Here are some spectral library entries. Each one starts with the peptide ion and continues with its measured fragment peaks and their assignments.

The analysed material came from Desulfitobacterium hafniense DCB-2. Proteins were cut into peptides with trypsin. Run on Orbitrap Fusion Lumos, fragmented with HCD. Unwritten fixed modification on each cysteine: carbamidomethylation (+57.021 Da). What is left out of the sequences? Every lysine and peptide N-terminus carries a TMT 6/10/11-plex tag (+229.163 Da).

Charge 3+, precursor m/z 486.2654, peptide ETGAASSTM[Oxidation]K
125.0716 2
143.0823 3 internal AA
153.0667 2
157.0617 2
159.0773 2 internal TG
161.0930 2
167.0825 2
171.0774 3
193.1428 2
210.0885 2
212.1042 3
230.1618 11 y2-CH4SO++
230.1716 30 whole tag
240.0993 2
243.1696 2
258.6725 2
262.1611 4 y2++
271.6805 5
273.2141 7
280.6859 5 y3-CH4SO++
285.6780 2
301.2094 15
306.1916 5
312.6853 4 y3++
331.2203 4 a1+
338.1910 6
344.2521 9
359.2155 11 b1+
372.2473 45
376.2786 46 y1+
386.2630 3
432.2690 2 a2+
432.2927 4
441.2694 8
458.2960 34
459.3165 38 y2-CH4SO+
460.2642 8 b2+
473.2597 2
489.2911 2 a3+
499.2755 2 b3-H2O+
517.2861 47 b3+
523.3154 22 y2+
542.3544 2
560.3289 29 a4+
560.3649 18 y3-CH4SO+
570.3496 2
588.3237 100 b4+
611.3765 12
624.3641 7 y3+
629.3872 2
631.3666 12 a5+
647.3977 9 y4-CH4SO+
659.3616 49 b5+
675.3754 4
698.4092 5
711.3964 3 y4+
718.3992 6 a6+
728.3837 13 b6-H2O+
734.4304 4 y5-CH4SO+
746.3943 15 b6+
797.4059 2
805.4318 3 a7+
815.4163 8 b7-H2O+
833.4271 3 b7+
Est. probability: 0.99

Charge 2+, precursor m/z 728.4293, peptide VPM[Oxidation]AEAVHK
110.0719 10 imm. H
155.0825 3
156.0778 4
173.1510 4
176.1609 6
178.2499 17
178.2566 9
179.1652 3
181.0990 3
188.1605 4
219.5173 4
230.1716 100 whole tag
245.0969 6
252.1357 4
257.1727 3
298.8154 3
301.2458 65 a1+
309.9306 3
329.2410 61 b1+
357.3824 3
362.2263 4
362.2423 3
376.2784 28 y1+
381.1789 4
402.7578 3
445.1794 4 internal PM[Oxidation]AE
452.2172 8
483.7853 6
499.5572 3
513.3384 49 y2+
532.3129 16
544.3327 4
551.2852 5
601.3526 4
612.4070 11 y3+
657.4166 6
682.6553 3
683.4449 18 y4+
688.3441 6
696.4294 55 precursor-CH4SO++
709.4127 7 b5-CH4SO+
720.9175 4
780.4484 9 b6-CH4SO+
812.4903 4 y5+
825.4549 4
844.4548 4 b6+
867.9554 4
879.5205 9 b7-CH4SO+
883.5269 11 y6+
906.4822 4
907.1595 5
909.5045 4
1016.5776 4 b8-CH4SO+
1035.5815 5
1045.6021 5
1063.6161 98 y8-CH4SO+
1127.6171 17 y8+
1162.6888 6
1233.7247 12
1236.7273 4
1237.7233 6
1239.6936 3
1297.7236 4
1299.1765 4
Est. probability: 0.99

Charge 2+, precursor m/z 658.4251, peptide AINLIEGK
120.0814 6
173.1505 5
175.1199 5
176.1606 6
178.2552 8
188.1606 7
230.1715 100 whole tag
273.2140 8 a1+
301.2092 17 b1+
301.2455 7
329.2408 11
343.2567 6
349.2460 7
350.2495 8
376.2783 25 y1+
377.2411 19
378.2444 22
399.2244 5
400.2781 6
408.2290 5
414.2939 8 b2+
430.2890 7
433.3001 10 y2+
449.3183 7
470.7912 8
477.3135 13
495.3242 5
496.2830 7
504.3380 5
514.3222 9
528.3380 16 b3+
545.3069 6
561.3595 17
562.3438 11 y3+
584.8475 11
613.4260 5 a4+
630.3972 6
632.3956 10
641.4225 12 b4+
643.3649 14
675.4283 7 y4+
693.4017 6
714.4029 11
719.4293 6
754.5071 7 b5+
787.4555 5
797.4402 24
806.4876 5
815.4515 27
823.4695 6
833.4722 9
840.4528 5
886.5238 5
896.5110 7
902.5557 8 y6+
908.5225 7
909.0212 10
914.5199 21
921.5148 6
1015.6426 5 y7+
1027.6045 10
1157.7161 9
1158.7155 13
1161.7219 5
Est. probability: 0.99

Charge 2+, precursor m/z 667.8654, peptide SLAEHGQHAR
100.1126 8
100.2571 5
100.5447 7
100.6052 6
100.6084 4
103.2919 7
103.9508 5
104.9209 6
106.4563 6
110.0720 34 imm. H
112.8122 6
116.0714 20
118.0870 7
118.4570 6
120.9217 6
142.0873 11
143.0199 7
144.6070 8
166.2252 8
173.1295 15
175.1201 29 y1+
178.2480 25
178.2546 100
182.8049 8
200.8199 9
230.1718 31 whole tag
272.4754 9
317.2046 26 b1+
323.1497 10 internal HGQ
366.1910 23 y3-NH3+
395.7599 10
405.9415 9
421.2432 16
498.2787 10
501.3243 19 b3+
505.2323 13
531.2923 19
568.2997 18 y5+
602.3773 13 a4+
630.3704 25 b4+
705.3578 38 y6+
767.4272 14 b5+
824.4489 12 b6+
869.7753 10
939.7427 11
952.5103 15 b7+
1018.5248 23 y9+
1105.5536 20
1159.5706 27
1176.5946 51
1177.5929 58
1180.6044 41
Est. probability: 0.99

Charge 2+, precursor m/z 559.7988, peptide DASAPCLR
112.0878 3 imm. R-NH3
115.0875 9
116.0715 4
156.1144 5
158.0937 10 y1-NH3+
167.0829 5
175.1204 44 y1+
176.1611 3
186.1545 2
188.1612 5
230.0977 15 internal PC-CO
230.1721 23 whole tag
246.1291 6 internal CL-CO
248.1828 3
258.0928 30 internal PC
271.1787 9 y2-NH3+
273.2147 10
274.1243 3 internal CL
280.1680 4
288.2054 8 y2+
329.1308 3 internal APC
345.2003 27 b1+
371.1780 11 internal PCL
376.2793 3
388.2046 5
388.2430 9 a2+
416.2381 13 b2+
431.2108 9 y3-NH3+
475.2762 7 a3+
485.2595 14 b3-H2O+
503.2709 46 b3+
511.2376 3
514.2950 8
517.2872 2
528.2643 39 y4-NH3+
544.2978 2
545.2912 18 y4+
546.3136 20 a4+
550.7947 4 precursor-H2O++
556.2980 11 b4-H2O+
574.3087 100 b4+
599.3022 5 y5-NH3+
616.3288 8 y5+
631.3306 3
671.3623 4 b5+
683.3892 3
703.3613 12 y6+
740.3843 13
756.3882 2 y7-H2O+
774.3987 70 y7+
803.3989 15 a6+
819.4848 3
831.3940 22 b6+
872.4004 2
889.4265 13
916.4835 4
943.4406 5
946.4497 3
960.4639 31
961.4632 48
961.5579 6
963.4739 18
964.4719 22
965.5660 3
Est. probability: 0.99